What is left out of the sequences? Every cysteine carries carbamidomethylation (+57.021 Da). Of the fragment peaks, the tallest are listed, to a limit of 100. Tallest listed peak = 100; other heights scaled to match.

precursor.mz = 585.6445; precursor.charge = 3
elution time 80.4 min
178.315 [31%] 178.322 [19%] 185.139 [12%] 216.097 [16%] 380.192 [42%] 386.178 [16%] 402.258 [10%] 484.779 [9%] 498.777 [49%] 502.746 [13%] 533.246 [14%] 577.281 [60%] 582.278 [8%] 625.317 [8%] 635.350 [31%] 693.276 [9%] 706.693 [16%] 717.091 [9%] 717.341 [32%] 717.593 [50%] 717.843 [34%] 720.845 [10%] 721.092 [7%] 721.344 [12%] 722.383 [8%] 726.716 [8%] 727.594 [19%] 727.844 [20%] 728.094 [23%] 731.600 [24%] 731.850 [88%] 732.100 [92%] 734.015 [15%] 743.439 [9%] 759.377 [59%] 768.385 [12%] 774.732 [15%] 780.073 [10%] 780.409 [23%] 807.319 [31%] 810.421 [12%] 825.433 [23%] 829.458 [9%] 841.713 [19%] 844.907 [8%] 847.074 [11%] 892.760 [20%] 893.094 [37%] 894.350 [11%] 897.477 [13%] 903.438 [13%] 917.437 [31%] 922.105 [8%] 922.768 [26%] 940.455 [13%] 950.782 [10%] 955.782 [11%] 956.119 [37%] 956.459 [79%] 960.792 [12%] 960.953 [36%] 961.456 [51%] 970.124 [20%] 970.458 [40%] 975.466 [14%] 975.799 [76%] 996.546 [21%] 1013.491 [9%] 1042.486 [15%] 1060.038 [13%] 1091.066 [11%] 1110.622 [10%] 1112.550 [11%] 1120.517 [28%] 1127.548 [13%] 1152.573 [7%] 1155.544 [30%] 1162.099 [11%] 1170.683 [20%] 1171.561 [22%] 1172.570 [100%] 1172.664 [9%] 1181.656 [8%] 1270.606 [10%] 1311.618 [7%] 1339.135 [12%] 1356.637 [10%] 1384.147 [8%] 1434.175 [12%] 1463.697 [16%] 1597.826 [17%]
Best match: VVALNTQNGVPAWETR 90%
Modifications: none
Formula: C77H123N23O24
Error: +0.3 ppm
Matched intensity: 10%
Bond coverage: 7 of 15
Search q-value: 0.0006
Ions assigned: 759.377 y6, 380.192 y6++, 996.546 b10, 1597.826 c15, 897.477 b9, 1356.637 z12, 1110.622 c11, 743.439 c7, 1013.491 z9, 1181.656 c12

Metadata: Conditions of this sample: organism: Homo sapiens; method: Orbitrap Fusion Lumos, trypsin digest, EThcD. The enzyme used for digestion was trypsin. Spectra were acquired by EThcD fragmentation.